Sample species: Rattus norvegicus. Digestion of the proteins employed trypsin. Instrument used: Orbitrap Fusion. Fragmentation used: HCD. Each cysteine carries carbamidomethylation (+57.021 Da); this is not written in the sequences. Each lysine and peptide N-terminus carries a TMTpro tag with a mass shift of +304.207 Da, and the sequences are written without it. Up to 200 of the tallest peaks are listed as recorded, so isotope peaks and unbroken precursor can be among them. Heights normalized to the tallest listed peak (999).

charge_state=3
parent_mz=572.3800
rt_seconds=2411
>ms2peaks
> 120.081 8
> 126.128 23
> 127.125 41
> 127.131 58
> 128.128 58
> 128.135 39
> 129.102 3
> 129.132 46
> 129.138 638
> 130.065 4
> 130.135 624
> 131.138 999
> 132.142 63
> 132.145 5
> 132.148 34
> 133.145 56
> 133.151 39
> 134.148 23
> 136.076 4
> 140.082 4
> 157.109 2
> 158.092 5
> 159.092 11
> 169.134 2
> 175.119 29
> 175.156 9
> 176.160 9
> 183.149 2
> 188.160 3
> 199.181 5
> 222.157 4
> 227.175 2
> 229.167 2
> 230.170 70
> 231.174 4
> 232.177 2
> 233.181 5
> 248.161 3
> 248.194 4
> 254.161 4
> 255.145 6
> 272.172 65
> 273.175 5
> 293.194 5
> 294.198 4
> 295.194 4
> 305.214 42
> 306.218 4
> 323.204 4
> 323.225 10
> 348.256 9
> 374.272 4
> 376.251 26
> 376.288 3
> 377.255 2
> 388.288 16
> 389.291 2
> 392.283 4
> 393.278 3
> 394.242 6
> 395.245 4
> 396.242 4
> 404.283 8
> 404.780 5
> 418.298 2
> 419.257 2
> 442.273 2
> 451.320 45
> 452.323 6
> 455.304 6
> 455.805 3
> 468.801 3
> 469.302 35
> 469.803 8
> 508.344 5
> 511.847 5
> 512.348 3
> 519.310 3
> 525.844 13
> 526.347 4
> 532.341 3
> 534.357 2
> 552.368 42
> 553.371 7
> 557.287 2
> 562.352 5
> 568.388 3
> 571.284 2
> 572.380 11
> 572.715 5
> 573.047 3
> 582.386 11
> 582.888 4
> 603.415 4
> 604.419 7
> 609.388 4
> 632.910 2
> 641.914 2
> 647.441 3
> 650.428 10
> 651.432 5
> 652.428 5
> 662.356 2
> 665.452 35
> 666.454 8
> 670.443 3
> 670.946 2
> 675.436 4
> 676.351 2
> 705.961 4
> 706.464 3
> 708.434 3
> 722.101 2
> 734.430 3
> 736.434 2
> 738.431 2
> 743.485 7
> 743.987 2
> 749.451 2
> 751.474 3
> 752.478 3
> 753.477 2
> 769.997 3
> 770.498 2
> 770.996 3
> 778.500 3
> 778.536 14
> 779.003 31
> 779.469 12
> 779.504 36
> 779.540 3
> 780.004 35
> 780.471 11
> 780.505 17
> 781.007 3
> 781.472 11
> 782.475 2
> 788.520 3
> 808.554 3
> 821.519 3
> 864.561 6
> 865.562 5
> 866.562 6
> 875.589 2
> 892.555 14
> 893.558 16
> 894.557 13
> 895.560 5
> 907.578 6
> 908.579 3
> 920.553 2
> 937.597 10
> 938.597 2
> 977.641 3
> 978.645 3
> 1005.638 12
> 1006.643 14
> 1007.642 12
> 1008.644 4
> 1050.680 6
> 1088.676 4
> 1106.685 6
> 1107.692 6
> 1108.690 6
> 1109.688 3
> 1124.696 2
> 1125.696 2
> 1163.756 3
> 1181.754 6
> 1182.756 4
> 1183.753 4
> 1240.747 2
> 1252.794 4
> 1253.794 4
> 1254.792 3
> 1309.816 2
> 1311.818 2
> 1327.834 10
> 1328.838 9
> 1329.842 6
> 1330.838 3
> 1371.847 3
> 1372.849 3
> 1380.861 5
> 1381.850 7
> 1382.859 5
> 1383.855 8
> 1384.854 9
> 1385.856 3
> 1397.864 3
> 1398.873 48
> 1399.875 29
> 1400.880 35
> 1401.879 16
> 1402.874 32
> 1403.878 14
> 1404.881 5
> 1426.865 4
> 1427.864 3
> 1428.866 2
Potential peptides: {"AKELLTK": "likely", "AKEILTK": "unlikely"}
Fragment ions under the best match: 126.13 [reporter ion] | 127.13 [reporter ion] | 127.13 [reporter ion] | 128.13 [reporter ion] | 128.14 [reporter ion] | 129.13 [reporter ion] | 129.14 [reporter ion] | 130.14 [reporter ion] | 131.14 [reporter ion] | 132.14 [reporter ion] | 132.15 [reporter ion] | 132.15 [reporter ion] | 133.15 [reporter ion] | 133.15 [reporter ion] | 134.15 [reporter ion] | 305.21 [tag ion] | 306.22 [tag ion M+1] | 348.26 [a1] | 376.25 [b1] | 377.26 [b1 M+1] | 451.32 [y1] | 452.32 [y1 M+1] | 469.30 [b3++] | 469.80 [b3++ M+1] | 525.84 [b4++] | 526.35 [b4++ M+1] | 534.36 [y2-H2O] | 552.37 [y2] | 553.37 [y2 M+1] | 572.38 [parent+++] | 572.72 [parent+++ M+1] | 573.05 [parent+++ M+2] | 582.39 [b5++] | 582.89 [b5++ M+1] | 632.91 [b6++] | 647.44 [y3-H2O] | 665.45 [y3] | 666.45 [y3 M+1] | 670.44 [y6++] | 670.95 [y6++ M+1] | 675.44 [internal-KEL] | 778.54 [y4] | 788.52 [internal-KELL] | 808.55 [b2] | 907.58 [y5] | 908.58 [y5 M+1] | 937.60 [b3] | 938.60 [b3 M+1] | 1050.68 [b4] | 1163.76 [b5]